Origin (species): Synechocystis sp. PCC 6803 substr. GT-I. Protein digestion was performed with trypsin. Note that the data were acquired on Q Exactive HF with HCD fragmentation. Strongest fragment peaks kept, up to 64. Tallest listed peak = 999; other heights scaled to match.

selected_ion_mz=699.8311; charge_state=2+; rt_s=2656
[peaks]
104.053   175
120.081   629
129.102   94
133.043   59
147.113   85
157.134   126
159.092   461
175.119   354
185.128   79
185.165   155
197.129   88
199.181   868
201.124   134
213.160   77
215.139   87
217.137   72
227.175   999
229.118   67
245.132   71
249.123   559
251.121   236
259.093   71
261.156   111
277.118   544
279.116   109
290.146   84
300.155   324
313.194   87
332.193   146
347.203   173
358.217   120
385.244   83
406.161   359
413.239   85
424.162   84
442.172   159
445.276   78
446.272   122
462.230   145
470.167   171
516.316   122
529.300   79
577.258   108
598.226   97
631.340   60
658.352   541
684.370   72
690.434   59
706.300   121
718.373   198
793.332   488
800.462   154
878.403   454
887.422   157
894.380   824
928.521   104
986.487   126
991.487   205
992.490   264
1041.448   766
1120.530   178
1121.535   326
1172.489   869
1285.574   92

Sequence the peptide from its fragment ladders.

Precursor m/z 699.8311 at 2+ works out to 1397.648 Da neutral mass.

Take water plus a proton (19.018) as the start and read the y series from the C-terminus:
y1 175.119: +156.101 = R
y3 347.203: +172.084 = maybe A + T; order not shown
y4 462.230: +115.027 = D
y5 577.258: +115.028 = D
y6 706.300: +129.042 = E
y7 793.332: +87.032 = S
y8 894.380: +101.048 = T
y9 1041.448: +147.068 = F
y10 1172.489: +131.041 = M
y11 1285.574: +113.085 = L/I
From the final y ion to the full peptide (MH+): 113.08 = L/I

b ions in order from the N-terminus, measured from a proton (1.007):
b2 227.175: +226.168 = a gap consistent with L/I + L/I
b3 358.217: +131.042 = M

Together the steps give LLMFTSEDD<172.084>R, with each open stretch written as its mass. Each L may be isoleucine.

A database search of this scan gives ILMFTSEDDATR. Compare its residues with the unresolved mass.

The gap of 172.084 is AT, calculated 172.085.
Calculated mass 1397.650 Da; observed 1397.648 Da.

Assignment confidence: 0.99
Peak identities: 104.053: Imm-M, 120.081: Imm-F, 175.119: y1, 199.181: a2, 217.137: internal LM-28, 227.175: b2, 245.132: internal LM, 249.123: internal FT, 251.121: internal MF-28, 279.116: internal MF, 347.203: y3, 358.217: b3, 462.230: y4, 577.258: y5, 706.300: y6, 793.332: y7, 894.380: y8, 1041.448: y9, 1172.489: y10, 1285.574: y11
Likely also present: FEEIC[Carbamidomethyl]SDLIDR, 2+, precursor 698.82. Ions: 277.118: b2, 290.146: y2, 406.161: b3, 516.316: y4, 631.340: y5, 718.373: y6, 878.403: y7, 991.487: y8, 1120.530: y9